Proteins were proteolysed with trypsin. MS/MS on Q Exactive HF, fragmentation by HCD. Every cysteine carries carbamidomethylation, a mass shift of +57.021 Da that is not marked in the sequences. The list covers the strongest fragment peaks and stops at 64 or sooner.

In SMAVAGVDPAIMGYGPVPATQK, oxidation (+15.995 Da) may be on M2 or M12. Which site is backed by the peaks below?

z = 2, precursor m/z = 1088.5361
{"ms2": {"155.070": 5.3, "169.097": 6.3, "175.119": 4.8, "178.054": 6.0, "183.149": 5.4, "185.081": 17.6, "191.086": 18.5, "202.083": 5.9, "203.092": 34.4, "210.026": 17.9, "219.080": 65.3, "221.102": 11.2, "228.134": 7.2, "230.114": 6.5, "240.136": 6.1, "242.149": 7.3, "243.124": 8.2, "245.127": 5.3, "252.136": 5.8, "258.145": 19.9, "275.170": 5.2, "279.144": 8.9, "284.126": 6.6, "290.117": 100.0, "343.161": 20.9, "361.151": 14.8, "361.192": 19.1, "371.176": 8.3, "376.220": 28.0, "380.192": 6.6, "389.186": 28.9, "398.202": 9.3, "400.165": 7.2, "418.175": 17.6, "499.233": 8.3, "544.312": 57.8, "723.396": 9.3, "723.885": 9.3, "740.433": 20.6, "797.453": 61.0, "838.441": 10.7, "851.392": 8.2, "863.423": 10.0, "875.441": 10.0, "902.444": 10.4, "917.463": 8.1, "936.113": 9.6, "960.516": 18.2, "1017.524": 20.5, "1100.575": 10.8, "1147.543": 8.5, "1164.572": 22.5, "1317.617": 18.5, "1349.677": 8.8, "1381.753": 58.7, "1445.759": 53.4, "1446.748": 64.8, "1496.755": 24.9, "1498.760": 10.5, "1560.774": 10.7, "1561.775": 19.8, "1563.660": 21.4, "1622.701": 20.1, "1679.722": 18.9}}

The modification is assigned to M12: SMAVAGVDPAIM[+15.9949]GYGPVPATQK. b2 at 219.080, b3 at 290.117 and y14 at 1445.759 can be matched with the modification on M12, but not with it on M2.

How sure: 99%
Fragment annotation: int(PA) = 169.097; a2 = 191.086; b2 = 219.080; int(VAG) = 228.134; int(TQ) = 230.114; int(AVA) = 242.149; y2-NH3 = 258.145; y2 = 275.170; int(DPA) = 284.126; b3 = 290.117; int(AGVD) = 343.161; a4 = 361.192; b4-H2O = 371.176; y3 = 376.220; b4 = 389.186; int(PATQ) = 398.202; b6-H2O = 499.233; y5 = 544.312; y7 = 740.433; y8 = 797.453; y9 = 960.516; y11-CH4SO = 1100.575; y11-NH3 = 1147.543; y11 = 1164.572; y14-CH4SO = 1381.753; y14 = 1445.759; y15 = 1560.774; y15 M+1 = 1561.775